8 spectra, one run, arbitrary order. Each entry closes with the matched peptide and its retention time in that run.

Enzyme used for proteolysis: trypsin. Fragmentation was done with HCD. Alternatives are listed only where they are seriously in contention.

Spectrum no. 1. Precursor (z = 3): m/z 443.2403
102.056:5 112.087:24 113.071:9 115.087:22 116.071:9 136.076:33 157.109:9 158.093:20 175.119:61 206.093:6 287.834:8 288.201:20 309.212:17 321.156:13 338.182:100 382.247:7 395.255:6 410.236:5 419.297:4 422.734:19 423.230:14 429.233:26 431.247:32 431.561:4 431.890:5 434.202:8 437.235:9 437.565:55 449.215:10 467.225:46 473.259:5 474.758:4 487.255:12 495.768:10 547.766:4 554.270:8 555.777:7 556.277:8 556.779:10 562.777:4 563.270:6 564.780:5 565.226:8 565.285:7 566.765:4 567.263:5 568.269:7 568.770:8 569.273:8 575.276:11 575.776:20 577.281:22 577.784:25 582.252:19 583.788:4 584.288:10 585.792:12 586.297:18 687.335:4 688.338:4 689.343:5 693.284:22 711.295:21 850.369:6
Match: [TMTpro]-RREDEYR [0.99]
Assigned peaks:
102.056 5 Imm-E
112.087 24 Imm-R-NH3
113.071 9 none
115.087 22 none
116.071 9 none
136.076 33 Imm-Y
157.109 9 y1-H2O
158.093 20 y1-NH3
175.119 61 y1
206.093 6 none
287.834 8 none
288.201 20 none
309.212 17 b2^2
321.156 13 y2-NH3
338.182 100 y2
382.247 7 none
395.255 6 none
410.236 5 none
419.297 4 none
422.734 19 b4-NH3^2
423.230 14 none
429.233 26 none
431.247 32 b4^2
431.561 4 none
431.890 5 none
434.202 8 y6^2
437.235 9 prec-H2O^3
437.565 55 prec-NH3^3
449.215 10 y3-H2O
467.225 46 y3
473.259 5 none
474.758 4 none
487.255 12 b5-NH3^2
495.768 10 b5^2
547.766 4 none
554.270 8 none
555.777 7 none
556.277 8 none
556.779 10 none
562.777 4 none
563.270 6 none
564.780 5 none
565.226 8 y4-NH3
565.285 7 none
566.765 4 none
567.263 5 none
568.269 7 none
568.770 8 none
569.273 8 none
575.276 11 none
575.776 20 none
577.281 22 none
577.784 25 none
582.252 19 y4
583.788 4 none
584.288 10 none
585.792 12 none
586.297 18 none
687.335 4 none
688.338 4 none
689.343 5 none
693.284 22 y5-H2O
711.295 21 y5
850.369 6 y6-NH3
Elution time: 13.2 minutes

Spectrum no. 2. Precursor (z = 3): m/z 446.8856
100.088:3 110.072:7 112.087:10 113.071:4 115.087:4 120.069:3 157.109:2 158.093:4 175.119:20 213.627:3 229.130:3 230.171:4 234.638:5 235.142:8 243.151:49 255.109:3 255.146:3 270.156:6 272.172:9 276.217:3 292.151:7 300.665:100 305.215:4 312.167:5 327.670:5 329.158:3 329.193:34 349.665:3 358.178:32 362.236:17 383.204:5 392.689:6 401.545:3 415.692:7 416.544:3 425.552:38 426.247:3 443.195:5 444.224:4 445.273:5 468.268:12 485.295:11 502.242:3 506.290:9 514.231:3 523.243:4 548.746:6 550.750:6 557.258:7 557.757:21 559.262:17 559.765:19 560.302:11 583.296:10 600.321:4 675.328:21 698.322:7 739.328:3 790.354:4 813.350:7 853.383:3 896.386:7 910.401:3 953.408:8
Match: [TMTpro]-GM[Oxidation]DDDRGPR [0.99]
Assigned peaks:
100.088 3 none
110.072 7 none
112.087 10 Imm-R-NH3
113.071 4 none
115.087 4 none
120.069 3 none
157.109 2 y1-H2O
158.093 4 y1-NH3
175.119 20 y1
213.627 3 none
229.130 3 none
230.171 4 none
234.638 5 y4-NH3^2
235.142 8 none
243.151 49 y4^2
255.109 3 none
255.146 3 y2-NH3
270.156 6 none
272.172 9 y2
276.217 3 none
292.151 7 y5-NH3^2
300.665 100 y5^2
305.215 4 intact tag
312.167 5 y3-NH3
327.670 5 none
329.158 3 int(DRG)
329.193 34 y3
349.665 3 y6-NH3^2
358.178 32 y6^2
362.236 17 b1
383.204 5 none
392.689 6 none
401.545 3 none
415.692 7 y7^2
416.544 3 none
425.552 38 prec-CH4SO^3
426.247 3 none
443.195 5 none
444.224 4 none
445.273 5 b2-CH4SO
468.268 12 y4-NH3
485.295 11 y4
502.242 3 none
506.290 9 none
514.231 3 none
523.243 4 none
548.746 6 none
550.750 6 none
557.258 7 none
557.757 21 none
559.262 17 none
559.765 19 none
560.302 11 b3-CH4SO
583.296 10 y5-NH3
600.321 4 y5
675.328 21 b4-CH4SO
698.322 7 y6-NH3
739.328 3 b4
790.354 4 b5-CH4SO
813.350 7 y7-NH3
853.383 3 none
896.386 7 none
910.401 3 none
953.408 8 none
Elution time: 16.2 minutes

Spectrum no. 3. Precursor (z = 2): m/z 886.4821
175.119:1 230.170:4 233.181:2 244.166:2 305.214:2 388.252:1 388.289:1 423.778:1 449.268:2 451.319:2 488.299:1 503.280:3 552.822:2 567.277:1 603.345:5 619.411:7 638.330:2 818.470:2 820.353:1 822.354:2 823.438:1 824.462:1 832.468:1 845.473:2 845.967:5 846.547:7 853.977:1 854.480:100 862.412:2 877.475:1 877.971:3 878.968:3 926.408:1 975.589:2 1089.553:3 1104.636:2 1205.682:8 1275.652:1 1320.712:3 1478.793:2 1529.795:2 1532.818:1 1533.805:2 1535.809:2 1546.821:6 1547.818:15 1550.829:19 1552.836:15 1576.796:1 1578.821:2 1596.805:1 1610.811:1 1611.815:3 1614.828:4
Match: [TMTpro]-M[Oxidation]DTEEARPAK[TMTpro] [0.99]
Assigned peaks:
175.119 1 none
230.170 4 none
233.181 2 none
244.166 2 none
305.214 2 intact tag
388.252 1 none
388.289 1 none
423.778 1 y5^2
449.268 2 none
451.319 2 y1
488.299 1 y6^2
503.280 3 b2-CH4SO
552.822 2 y7^2
567.277 1 b2
603.345 5 y8^2
619.411 7 y3
638.330 2 none
818.470 2 none
820.353 1 none
822.354 2 none
823.438 1 none
824.462 1 none
832.468 1 none
845.473 2 none
845.967 5 none
846.547 7 y5
853.977 1 none
854.480 100 prec-CH4SO^2
862.412 2 b5-CH4SO
877.475 1 prec-H2O^2
877.971 3 prec-NH3^2
878.968 3 none
926.408 1 b5
975.589 2 y6
1089.553 3 b7-CH4SO
1104.636 2 y7
1205.682 8 y8
1275.652 1 none
1320.712 3 y9
1478.793 2 none
1529.795 2 none
1532.818 1 none
1533.805 2 none
1535.809 2 none
1546.821 6 none
1547.818 15 none
1550.829 19 none
1552.836 15 none
1576.796 1 none
1578.821 2 none
1596.805 1 none
1610.811 1 none
1611.815 3 none
1614.828 4 none
Elution time: 19.6 minutes

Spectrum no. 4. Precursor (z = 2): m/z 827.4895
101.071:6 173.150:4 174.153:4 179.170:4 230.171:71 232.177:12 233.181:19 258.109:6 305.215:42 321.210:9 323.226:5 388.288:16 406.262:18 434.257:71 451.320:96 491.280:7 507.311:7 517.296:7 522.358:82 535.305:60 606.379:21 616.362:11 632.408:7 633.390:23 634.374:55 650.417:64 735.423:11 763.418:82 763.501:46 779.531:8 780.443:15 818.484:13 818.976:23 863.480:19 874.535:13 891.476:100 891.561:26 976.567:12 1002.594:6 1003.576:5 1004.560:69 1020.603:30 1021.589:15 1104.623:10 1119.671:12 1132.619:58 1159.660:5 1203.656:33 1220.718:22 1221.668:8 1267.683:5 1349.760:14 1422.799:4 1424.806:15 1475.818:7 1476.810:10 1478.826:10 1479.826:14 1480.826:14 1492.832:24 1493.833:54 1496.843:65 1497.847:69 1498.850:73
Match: [TMTpro]-ETVEQLQAK[TMTpro] [0.99]
Assigned peaks:
101.071 6 Imm-Q
173.150 4 none
174.153 4 none
179.170 4 none
230.171 71 none
232.177 12 none
233.181 19 none
258.109 6 int(EQ)
305.215 42 intact tag
321.210 9 none
323.226 5 none
388.288 16 none
406.262 18 a1
434.257 71 b1
451.320 96 y1
491.280 7 none
507.311 7 a2
517.296 7 b2-H2O
522.358 82 y2
535.305 60 b2
606.379 21 a3
616.362 11 b3-H2O
632.408 7 y3-H2O
633.390 23 y3-NH3
634.374 55 b3
650.417 64 y3
735.423 11 a4
763.418 82 b4
763.501 46 y4
779.531 8 none
780.443 15 none
818.484 13 prec-H2O^2
818.976 23 prec-NH3^2
863.480 19 a5
874.535 13 y5-NH3
891.476 100 b5
891.561 26 y5
976.567 12 a6
1002.594 6 y6-H2O
1003.576 5 y6-NH3
1004.560 69 b6
1020.603 30 y6
1021.589 15 none
1104.623 10 a7
1119.671 12 y7
1132.619 58 b7
1159.660 5 none
1203.656 33 b8
1220.718 22 y8
1221.668 8 none
1267.683 5 none
1349.760 14 none
1422.799 4 none
1424.806 15 none
1475.818 7 none
1476.810 10 none
1478.826 10 none
1479.826 14 none
1480.826 14 none
1492.832 24 none
1493.833 54 none
1496.843 65 none
1497.847 69 none
1498.850 73 none
Elution time: 48.0 minutes

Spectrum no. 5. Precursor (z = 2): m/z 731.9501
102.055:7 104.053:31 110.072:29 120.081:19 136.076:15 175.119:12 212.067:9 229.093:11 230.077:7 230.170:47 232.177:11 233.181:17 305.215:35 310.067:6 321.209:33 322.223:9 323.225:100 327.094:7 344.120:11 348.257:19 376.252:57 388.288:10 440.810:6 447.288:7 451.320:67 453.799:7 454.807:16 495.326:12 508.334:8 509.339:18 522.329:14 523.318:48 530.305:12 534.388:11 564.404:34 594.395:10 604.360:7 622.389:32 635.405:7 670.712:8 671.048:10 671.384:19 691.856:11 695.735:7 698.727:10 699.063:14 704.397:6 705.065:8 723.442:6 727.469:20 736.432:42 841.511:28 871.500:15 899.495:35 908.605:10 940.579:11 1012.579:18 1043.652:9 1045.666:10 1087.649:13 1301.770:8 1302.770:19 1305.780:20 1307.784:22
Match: [TMTpro]-AFVNYLK[TMTpro] [0.99]
Assigned peaks:
102.055 7 none
104.053 31 none
110.072 29 none
120.081 19 Imm-F
136.076 15 Imm-Y
175.119 12 none
212.067 9 none
229.093 11 none
230.077 7 none
230.170 47 none
232.177 11 none
233.181 17 none
305.215 35 intact tag
310.067 6 none
321.209 33 none
322.223 9 none
323.225 100 none
327.094 7 none
344.120 11 none
348.257 19 a1
376.252 57 b1
388.288 10 none
440.810 6 none
447.288 7 none
451.320 67 y1
453.799 7 none
454.807 16 none
495.326 12 a2
508.334 8 none
509.339 18 none
522.329 14 none
523.318 48 b2
530.305 12 none
534.388 11 none
564.404 34 y2
594.395 10 a3
604.360 7 none
622.389 32 b3
635.405 7 none
670.712 8 none
671.048 10 none
671.384 19 none
691.856 11 none
695.735 7 none
698.727 10 none
699.063 14 none
704.397 6 none
705.065 8 none
723.442 6 prec-NH3^2
727.469 20 y3
736.432 42 b4
841.511 28 y4
871.500 15 a5
899.495 35 b5
908.605 10 none
940.579 11 y5
1012.579 18 b6
1043.652 9 none
1045.666 10 none
1087.649 13 y6
1301.770 8 none
1302.770 19 none
1305.780 20 none
1307.784 22 none
Elution time: 84.0 minutes

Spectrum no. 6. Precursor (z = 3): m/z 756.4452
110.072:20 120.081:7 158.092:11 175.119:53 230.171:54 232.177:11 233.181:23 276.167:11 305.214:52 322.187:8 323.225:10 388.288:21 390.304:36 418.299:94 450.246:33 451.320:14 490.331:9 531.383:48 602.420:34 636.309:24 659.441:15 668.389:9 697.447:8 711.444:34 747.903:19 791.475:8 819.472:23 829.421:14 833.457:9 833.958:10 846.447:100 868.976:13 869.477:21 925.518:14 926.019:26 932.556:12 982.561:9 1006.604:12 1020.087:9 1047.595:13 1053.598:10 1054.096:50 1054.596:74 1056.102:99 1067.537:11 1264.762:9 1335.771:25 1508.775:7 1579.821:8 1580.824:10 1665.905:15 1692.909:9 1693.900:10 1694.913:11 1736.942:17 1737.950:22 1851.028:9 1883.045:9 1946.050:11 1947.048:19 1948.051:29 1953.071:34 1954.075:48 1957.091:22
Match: [TMTpro]-LIAGC[Carbamidomethyl]IGK[TMTpro]PLGEQFR [0.99]
Assigned peaks:
110.072 20 none
120.081 7 Imm-F
158.092 11 y1-NH3
175.119 53 y1
230.171 54 none
232.177 11 none
233.181 23 none
276.167 11 none
305.214 52 intact tag
322.187 8 y2
323.225 10 none
388.288 21 none
390.304 36 a1
418.299 94 b1
450.246 33 y3
451.320 14 none
490.331 9 int(GK[TMTpro])
531.383 48 b2
602.420 34 b3
636.309 24 y5
659.441 15 b4
668.389 9 y9^2
697.447 8 none
711.444 34 b8^2
747.903 19 none
791.475 8 a5
819.472 23 b5
829.421 14 y7-NH3
833.457 9 y12^2
833.958 10 y12^2+i
846.447 100 y7
868.976 13 y13^2
869.477 21 y13^2+i
925.518 14 y14^2
926.019 26 y14^2+i
932.556 12 b6
982.561 9 none
1006.604 12 none
1020.087 9 none
1047.595 13 none
1053.598 10 none
1054.096 50 none
1054.596 74 none
1056.102 99 none
1067.537 11 none
1264.762 9 none
1335.771 25 y9
1508.775 7 none
1579.821 8 none
1580.824 10 none
1665.905 15 y12
1692.909 9 none
1693.900 10 none
1694.913 11 none
1736.942 17 y13
1737.950 22 y13+i
1851.028 9 none
1883.045 9 none
1946.050 11 none
1947.048 19 none
1948.051 29 none
1953.071 34 none
1954.075 48 none
1957.091 22 none
Elution time: 87.6 minutes

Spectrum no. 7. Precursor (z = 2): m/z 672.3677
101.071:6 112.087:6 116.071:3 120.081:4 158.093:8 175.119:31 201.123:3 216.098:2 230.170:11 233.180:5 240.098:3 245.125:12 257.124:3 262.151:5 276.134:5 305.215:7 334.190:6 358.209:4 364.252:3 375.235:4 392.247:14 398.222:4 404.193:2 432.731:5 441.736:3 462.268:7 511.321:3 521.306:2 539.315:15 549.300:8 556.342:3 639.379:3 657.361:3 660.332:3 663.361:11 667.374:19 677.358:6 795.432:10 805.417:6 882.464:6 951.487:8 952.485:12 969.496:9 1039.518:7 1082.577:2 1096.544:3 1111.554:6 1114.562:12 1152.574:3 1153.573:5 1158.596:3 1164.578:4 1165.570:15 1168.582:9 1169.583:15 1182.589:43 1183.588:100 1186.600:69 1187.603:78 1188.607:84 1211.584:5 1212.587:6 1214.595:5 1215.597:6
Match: [TMTpro]-SFQQSSLSR [0.99]
Assigned peaks:
101.071 6 Imm-Q
112.087 6 Imm-R-NH3
116.071 3 none
120.081 4 Imm-F
158.093 8 y1-NH3
175.119 31 y1
201.123 3 none
216.098 2 none
230.170 11 none
233.180 5 none
240.098 3 none
245.125 12 y2-NH3
257.124 3 none
262.151 5 y2
276.134 5 none
305.215 7 intact tag
334.190 6 none
358.209 4 y3-NH3
364.252 3 a1
375.235 4 y3
392.247 14 b1
398.222 4 none
404.193 2 int(FQQ)
432.731 5 none
441.736 3 none
462.268 7 y4
511.321 3 a2
521.306 2 b2-H2O
539.315 15 b2
549.300 8 y5
556.342 3 none
639.379 3 a3
657.361 3 none
660.332 3 y6-NH3
663.361 11 prec-H2O^2
667.374 19 b3
677.358 6 y6
795.432 10 b4
805.417 6 y7
882.464 6 b5
951.487 8 b6-H2O
952.485 12 y8
969.496 9 b6
1039.518 7 none
1082.577 2 b7
1096.544 3 none
1111.554 6 none
1114.562 12 none
1152.574 3 none
1153.573 5 none
1158.596 3 none
1164.578 4 none
1165.570 15 none
1168.582 9 none
1169.583 15 none
1182.589 43 none
1183.588 100 none
1186.600 69 none
1187.603 78 none
1188.607 84 none
1211.584 5 none
1212.587 6 none
1214.595 5 none
1215.597 6 none
Elution time: 28.3 minutes

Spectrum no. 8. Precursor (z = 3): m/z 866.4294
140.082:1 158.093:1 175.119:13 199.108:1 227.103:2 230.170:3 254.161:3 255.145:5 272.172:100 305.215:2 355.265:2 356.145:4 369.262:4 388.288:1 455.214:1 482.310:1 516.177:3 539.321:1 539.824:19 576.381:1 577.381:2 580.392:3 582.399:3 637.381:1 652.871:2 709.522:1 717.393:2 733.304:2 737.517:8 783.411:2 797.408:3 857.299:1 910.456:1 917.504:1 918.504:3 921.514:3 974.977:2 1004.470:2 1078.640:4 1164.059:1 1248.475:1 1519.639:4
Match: [TMTpro]-K[TMTpro]PEDPEEC[Carbamidomethyl]PEEVYDPR [0.99]
Assigned peaks:
140.082 1 none
158.093 1 y1-NH3
175.119 13 y1
199.108 1 int(PE-CO)
227.103 2 int(PE)
230.170 3 none
254.161 3 y2-H2O
255.145 5 y2-NH3
272.172 100 y2
305.215 2 intact tag
355.265 2 none
356.145 4 int(PEE)
369.262 4 b1^2
388.288 1 none
455.214 1 int(PEEV)
482.310 1 b3^2
516.177 3 int(PEEC[Carbamidomethyl])
539.321 1 none
539.824 19 b4^2
576.381 1 none
577.381 2 none
580.392 3 none
582.399 3 none
637.381 1 none
652.871 2 b6^2
709.522 1 a1
717.393 2 b7^2
733.304 2 int(PEEVYD)
737.517 8 b1
783.411 2 none
797.408 3 b8^2
857.299 1 none
910.456 1 b10^2
917.504 1 none
918.504 3 none
921.514 3 none
974.977 2 b11^2
1004.470 2 y8
1078.640 4 b4
1164.059 1 none
1248.475 1 none
1519.639 4 y12
Elution time: 48.9 minutes